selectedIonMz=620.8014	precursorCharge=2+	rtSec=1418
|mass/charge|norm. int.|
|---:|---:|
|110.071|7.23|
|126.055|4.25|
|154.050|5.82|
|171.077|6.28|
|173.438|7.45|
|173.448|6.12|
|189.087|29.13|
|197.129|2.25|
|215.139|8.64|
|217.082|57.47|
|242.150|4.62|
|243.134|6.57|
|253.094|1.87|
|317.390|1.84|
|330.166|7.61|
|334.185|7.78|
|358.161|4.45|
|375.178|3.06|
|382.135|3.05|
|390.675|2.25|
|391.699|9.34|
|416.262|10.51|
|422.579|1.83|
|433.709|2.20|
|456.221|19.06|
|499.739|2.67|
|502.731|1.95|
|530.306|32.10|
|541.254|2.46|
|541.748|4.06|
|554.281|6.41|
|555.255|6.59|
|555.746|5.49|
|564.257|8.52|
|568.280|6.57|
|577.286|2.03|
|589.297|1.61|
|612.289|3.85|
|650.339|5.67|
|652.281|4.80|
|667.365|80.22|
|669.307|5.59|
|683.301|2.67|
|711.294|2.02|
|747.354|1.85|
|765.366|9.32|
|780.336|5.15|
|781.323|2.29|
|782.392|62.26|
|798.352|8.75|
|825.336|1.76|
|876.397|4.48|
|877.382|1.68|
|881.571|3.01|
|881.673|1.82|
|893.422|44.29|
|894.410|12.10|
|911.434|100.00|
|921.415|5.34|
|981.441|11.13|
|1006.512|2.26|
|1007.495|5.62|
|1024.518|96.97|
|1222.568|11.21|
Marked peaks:
ion	m/z
y3 +RQL	416.262
y4 +N	530.306
y5 +H	667.365
y5 2+	334.185
y6 +D	782.392
y6 2+	391.699
y7 +E	911.434
y7 2+	456.221
y8 +I	1024.518
y9 2+ +E	577.286
b2 +SE	217.082
b3 +I	330.166
b6 +EDH	711.294
b7 +N	825.336
b8 +R	981.441
b9 2+ +Q	555.255
y2-H2O	242.150
y2-NH3	243.134
y5-NH3	650.339
y6-NH3	765.366
y7-H2O	893.422
y7-NH3	894.410
y8-H2O	1006.512
y8-NH3	1007.495
y9-H2O 2+	568.280
a2	189.087
a6	683.301
precursor-NH3 2+	612.289
int. DH	253.094
int. IED	358.161
int. EDH	382.135
immonium H	110.071
Hits: {"SEIEDHNRQL": "99%"}
Chemical formula: C50H81N17O20; Calculated monoisotopic mass: 1239.5844 Da; Mass error: +3.1 ppm; Share of listed intensity explained: 82%; Species: Homo sapiens; Observed mass: 1239.588 Da; Residues whose order the peaks leave open: none

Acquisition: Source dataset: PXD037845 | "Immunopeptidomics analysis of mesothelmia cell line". The material is from Homo sapiens. The peptides went into the measurement without being digested by a protease. Instrument of acquisition: Orbitrap Fusion.